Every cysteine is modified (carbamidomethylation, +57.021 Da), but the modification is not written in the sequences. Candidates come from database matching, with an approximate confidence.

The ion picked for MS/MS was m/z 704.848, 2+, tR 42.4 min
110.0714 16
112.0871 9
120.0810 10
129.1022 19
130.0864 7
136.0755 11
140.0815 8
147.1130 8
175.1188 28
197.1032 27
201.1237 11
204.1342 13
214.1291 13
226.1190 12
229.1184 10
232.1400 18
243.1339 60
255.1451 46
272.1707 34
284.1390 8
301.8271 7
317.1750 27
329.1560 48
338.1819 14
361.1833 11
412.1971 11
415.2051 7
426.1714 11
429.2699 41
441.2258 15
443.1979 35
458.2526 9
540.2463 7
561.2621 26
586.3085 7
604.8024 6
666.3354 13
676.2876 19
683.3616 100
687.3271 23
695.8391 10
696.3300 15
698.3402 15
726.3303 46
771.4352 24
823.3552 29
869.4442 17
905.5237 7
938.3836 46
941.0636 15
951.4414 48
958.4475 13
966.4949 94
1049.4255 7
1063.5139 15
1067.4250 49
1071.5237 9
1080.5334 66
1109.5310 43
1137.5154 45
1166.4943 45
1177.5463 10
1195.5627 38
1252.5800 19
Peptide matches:
* GRDNPWPQWPR (confidence 0.99)
PTMs: none | Formula: C64H89N21O16 | Explained intensity: 59% | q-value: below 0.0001 | Protein's organism: Sordaria macrospora
Marked peaks:
immonium R-NH3: 112.0871
y1: 175.1188
b2-NH3: 197.1032
b2: 214.1291
PQ internal: 226.1190
y2-NH3: 255.1451
y2: 272.1707
PW internal: 284.1390
b3: 329.1560
b7 2+: 412.1971
a4: 415.2051
b4-NH3: 426.1714
y3-NH3: 441.2258
b4: 443.1979
y3: 458.2526
b5: 540.2463
y4: 586.3085
y5-NH3: 666.3354
y5: 683.3616
parent-H2O 2+: 695.8391
parent-NH3 2+: 696.3300
a6: 698.3402
b6: 726.3303
y6: 869.4442
b8: 951.4414
y7: 966.4949
y8-NH3: 1063.5139
y8: 1080.5334
a9: 1109.5310
b9: 1137.5154
y9-H2O: 1177.5463
y9: 1195.5627
Further peaks fit a co-eluting peptide: LEVEDFDAEGER, 2+, precursor 704.81. Ions: b2 243.1339, y3 361.1833, y5 561.2621, y6 676.2876, y7 823.3552, y8 938.3836, y9 1067.4250, y10 1166.4943

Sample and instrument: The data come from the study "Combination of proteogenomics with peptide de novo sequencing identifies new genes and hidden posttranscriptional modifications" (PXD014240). Species: Sordaria macrospora. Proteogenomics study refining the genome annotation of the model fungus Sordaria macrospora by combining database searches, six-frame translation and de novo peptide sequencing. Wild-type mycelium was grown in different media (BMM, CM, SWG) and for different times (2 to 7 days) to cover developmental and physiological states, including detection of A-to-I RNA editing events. Proteins were cut into peptides with trypsin.